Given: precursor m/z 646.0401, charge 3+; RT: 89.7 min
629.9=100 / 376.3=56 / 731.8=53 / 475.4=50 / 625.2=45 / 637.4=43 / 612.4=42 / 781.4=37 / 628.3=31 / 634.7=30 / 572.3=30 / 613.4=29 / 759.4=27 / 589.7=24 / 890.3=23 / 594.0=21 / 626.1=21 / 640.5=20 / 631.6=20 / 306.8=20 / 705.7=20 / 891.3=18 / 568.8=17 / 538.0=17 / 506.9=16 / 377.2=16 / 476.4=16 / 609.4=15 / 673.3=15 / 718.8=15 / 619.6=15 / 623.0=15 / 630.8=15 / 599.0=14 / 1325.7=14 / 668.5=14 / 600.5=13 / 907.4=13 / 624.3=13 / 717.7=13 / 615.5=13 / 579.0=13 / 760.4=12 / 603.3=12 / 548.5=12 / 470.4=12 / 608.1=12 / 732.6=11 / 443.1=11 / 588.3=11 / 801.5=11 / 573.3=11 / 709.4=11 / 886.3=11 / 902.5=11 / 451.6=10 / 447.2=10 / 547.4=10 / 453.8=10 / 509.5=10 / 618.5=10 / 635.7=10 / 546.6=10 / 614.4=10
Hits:
1. (tmt)-ATVATQTQFFHVK(tmt), very strong
Modified residues: a TMT 6/10/11-plex tag on the N-terminus and a TMT 6/10/11-plex tag on K13
Chemical formula: C84[13C]8H144N20[15N]2O23
Theoretical neutral mass: 1935.0984 Da
Mass error: +0.0 ppm
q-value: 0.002
Termini: one end was not made by the enzyme
Fragment ions:
  306.8 y3++
  376.3 y1
  377.2 y1 isotope
  453.8 y5++
  475.4 y2
  476.4 y2 isotope
  568.8 y7++
  572.3 b4
  573.3 b4 isotope
  612.4 y3
  673.3 b5
  731.8 b11++
  759.4 y4
  760.4 y4 isotope
  781.4 b12++
  801.5 b6
  902.5 b7

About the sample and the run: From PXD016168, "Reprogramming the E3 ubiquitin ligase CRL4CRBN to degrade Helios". Taxonomy: Homo sapiens. Experimental condition: run type: fraction series; strain: Jurkat; material: cells; health: T-cell acute lymphoblastic leukemia cell line; time: 4 hours; tmt channels: vehicle (DMSO) x3, ALV1 1 µM, ALV2 1 µM; fraction: 3. Digestion protease: trypsin. Run on Orbitrap Fusion Lumos, fragmented with CID. Expect fragment mass errors of up to 0.5 m/z.